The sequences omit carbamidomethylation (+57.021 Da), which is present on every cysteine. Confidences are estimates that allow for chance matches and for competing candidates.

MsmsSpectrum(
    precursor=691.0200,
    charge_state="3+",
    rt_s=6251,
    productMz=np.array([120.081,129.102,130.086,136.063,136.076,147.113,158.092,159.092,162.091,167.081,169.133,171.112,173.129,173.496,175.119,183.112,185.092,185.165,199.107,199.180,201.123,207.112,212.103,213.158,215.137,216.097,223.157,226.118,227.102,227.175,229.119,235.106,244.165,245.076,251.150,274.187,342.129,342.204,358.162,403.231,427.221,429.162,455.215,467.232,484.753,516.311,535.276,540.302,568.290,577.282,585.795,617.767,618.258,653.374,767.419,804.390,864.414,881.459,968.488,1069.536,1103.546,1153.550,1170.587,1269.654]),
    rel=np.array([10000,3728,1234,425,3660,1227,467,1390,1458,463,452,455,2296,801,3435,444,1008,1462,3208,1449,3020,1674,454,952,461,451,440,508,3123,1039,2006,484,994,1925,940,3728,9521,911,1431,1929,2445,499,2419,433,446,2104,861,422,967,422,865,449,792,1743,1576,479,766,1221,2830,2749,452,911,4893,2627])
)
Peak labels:
120.081 → imm. F
158.092 → y1-NH3
167.081 → int(SP-H2O)
173.129 → int(VT-CO)
175.119 → y1
183.112 → int(VT-H2O)
185.092 → int(SP)
185.165 → int(IV-CO)
199.107 → int(PE-CO)
199.180 → int(II-CO)
201.123 → int(VT)
207.112 → a2
213.158 → int(IV)
223.157 → int(HI-CO)
227.102 → int(PE)
227.175 → int(II)
229.119 → int(DI)
235.106 → b2
245.076 → int(ED)
251.150 → int(HI)
274.187 → y2
342.129 → int(PED)
342.204 → int(DII)
358.162 → int(EDI)
403.231 → y3
429.162 → int(SPED)
455.215 → int(PEDI)
484.753 → y8++
516.311 → y4
535.276 → y9++
577.282 → y10-NH3++
585.795 → y10++
653.374 → y5
767.419 → y6
881.459 → y7
968.488 → y8
1069.536 → y9
1103.546 → b10
1153.550 → y10-NH3
1170.587 → y10
1269.654 → y11
Suggested sequence: FSPEDIIVTTSNNHIEVR (confidence 99%)
Modifications: none; Elemental formula: C90H143N25O31; Calculated monoisotopic mass: 2070.0382 Da; Precursor mass error: -0.0 ppm; Share of listed intensity explained: 77%; Bond coverage: 12 of 17; Species: Homo sapiens; Measured neutral mass: 2070.038 Da; Order taken from the database: F1-S2, P3-I7

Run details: The sample was taken from Homo sapiens. Peptides were fragmented with HCD.